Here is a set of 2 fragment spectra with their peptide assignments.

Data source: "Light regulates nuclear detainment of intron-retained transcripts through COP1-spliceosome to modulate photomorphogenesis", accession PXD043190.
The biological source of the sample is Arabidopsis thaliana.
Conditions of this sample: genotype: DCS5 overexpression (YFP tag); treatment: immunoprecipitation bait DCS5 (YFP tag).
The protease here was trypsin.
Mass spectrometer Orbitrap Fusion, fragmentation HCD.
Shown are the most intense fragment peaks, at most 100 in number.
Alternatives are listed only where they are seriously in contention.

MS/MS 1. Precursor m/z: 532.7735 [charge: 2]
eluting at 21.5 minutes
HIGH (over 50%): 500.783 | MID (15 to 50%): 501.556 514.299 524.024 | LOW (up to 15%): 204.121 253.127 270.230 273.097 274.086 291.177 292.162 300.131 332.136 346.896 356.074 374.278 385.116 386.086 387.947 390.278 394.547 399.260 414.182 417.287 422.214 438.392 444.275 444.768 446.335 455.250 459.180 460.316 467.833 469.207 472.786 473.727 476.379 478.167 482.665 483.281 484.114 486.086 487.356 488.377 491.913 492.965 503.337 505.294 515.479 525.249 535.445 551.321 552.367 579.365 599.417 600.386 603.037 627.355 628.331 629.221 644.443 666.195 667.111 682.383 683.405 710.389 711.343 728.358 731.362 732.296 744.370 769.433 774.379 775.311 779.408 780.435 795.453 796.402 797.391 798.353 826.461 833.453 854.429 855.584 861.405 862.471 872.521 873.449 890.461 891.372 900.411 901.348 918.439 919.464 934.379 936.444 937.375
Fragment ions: 291.177: y_3 +SGK | 627.355: b_5 | 774.379: b_6 +M(ox) | 861.405: b_7 +S | 918.439: b_8 +G | 731.362: y_7-64 | 710.389: b_6-64 | 422.214: b_7-18^2+ | 854.429: b_8-64 | 900.411: b_8-18 | 500.783: precursor-64^2+
Possible identities:
1) LREDIM(ox)SGK	0.90
Modifications: oxidation on M6; Calculated monoisotopic mass: 1063.5332 Da

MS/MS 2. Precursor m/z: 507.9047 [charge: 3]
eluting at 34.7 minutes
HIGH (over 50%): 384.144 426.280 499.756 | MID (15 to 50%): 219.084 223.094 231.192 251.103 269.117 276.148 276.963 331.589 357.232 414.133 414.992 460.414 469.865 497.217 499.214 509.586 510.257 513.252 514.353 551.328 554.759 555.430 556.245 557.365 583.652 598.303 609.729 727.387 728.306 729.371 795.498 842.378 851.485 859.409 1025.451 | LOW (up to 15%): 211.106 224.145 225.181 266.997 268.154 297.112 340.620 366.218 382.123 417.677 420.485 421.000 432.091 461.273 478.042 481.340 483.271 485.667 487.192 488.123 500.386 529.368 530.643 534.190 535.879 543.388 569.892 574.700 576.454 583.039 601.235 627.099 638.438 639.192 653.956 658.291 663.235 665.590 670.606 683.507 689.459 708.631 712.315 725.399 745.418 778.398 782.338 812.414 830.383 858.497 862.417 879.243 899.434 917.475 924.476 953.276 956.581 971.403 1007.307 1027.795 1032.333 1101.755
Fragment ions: 551.328: y_5 | 924.476: y_8 +EDE | 1025.451: y_9 +T | 513.252: y_9^2+ | 384.144: b_3 +DMH | 497.217: b_4 +I | 971.403: b_8 | 778.398: y_7-17 | 219.084: a_2
Possible identities:
1) DMHITEDEHGPLK	0.90
Modifications: none; Calculated monoisotopic mass: 1520.6929 Da